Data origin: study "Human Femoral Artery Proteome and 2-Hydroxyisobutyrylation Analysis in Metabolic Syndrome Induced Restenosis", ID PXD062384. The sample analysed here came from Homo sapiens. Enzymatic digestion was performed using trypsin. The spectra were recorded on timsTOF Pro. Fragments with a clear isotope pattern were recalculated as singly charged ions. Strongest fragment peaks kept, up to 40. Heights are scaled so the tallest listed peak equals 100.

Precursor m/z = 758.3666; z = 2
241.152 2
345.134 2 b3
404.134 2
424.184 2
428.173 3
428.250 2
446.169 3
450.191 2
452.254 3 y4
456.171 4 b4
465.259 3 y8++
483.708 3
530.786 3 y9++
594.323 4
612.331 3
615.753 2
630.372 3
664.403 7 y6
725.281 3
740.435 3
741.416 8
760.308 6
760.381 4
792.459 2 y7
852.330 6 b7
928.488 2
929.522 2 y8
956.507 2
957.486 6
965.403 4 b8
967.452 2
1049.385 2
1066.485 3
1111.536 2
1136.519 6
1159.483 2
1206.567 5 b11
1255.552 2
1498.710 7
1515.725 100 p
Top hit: TNEQ[-17.0265]MHQLVAAYK
Confidence: tentative, 50%
Close rivals: TN[-17.0265]EQMHQLVAAYK [doubtful, 20%]
Measured neutral mass: 1514.719 Da